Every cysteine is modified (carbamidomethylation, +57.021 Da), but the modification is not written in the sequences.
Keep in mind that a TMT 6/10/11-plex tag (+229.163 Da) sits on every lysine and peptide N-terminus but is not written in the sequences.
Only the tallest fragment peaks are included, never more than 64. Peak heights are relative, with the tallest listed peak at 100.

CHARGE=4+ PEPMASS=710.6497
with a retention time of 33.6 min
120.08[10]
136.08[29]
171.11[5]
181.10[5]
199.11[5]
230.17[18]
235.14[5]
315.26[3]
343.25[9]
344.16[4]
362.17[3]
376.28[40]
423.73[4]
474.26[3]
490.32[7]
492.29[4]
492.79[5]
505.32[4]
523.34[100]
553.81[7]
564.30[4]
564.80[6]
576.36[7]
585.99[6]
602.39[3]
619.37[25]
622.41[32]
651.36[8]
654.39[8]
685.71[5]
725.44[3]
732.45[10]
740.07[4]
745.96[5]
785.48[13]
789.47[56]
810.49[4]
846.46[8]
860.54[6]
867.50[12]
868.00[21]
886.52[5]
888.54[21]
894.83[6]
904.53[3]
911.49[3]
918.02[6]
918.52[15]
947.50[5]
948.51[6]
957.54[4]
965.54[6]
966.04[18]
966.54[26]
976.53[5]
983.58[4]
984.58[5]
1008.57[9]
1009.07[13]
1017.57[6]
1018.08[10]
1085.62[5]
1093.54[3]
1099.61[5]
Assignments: nothing assigned
Top candidate: unidentified

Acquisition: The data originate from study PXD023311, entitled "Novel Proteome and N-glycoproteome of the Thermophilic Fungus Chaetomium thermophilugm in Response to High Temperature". The biological source of the sample is Thermochaetoides thermophila. Sample conditions: strain: CGMCC 3.17990; material: mycelium; medium: CCM medium; time: 3 days growth; temperature: 30, 50 and 55 °C mixed in one TMT set; fraction: 17. Digestion protease: trypsin. Instrument: Q Exactive Plus; fragmentation: HCD.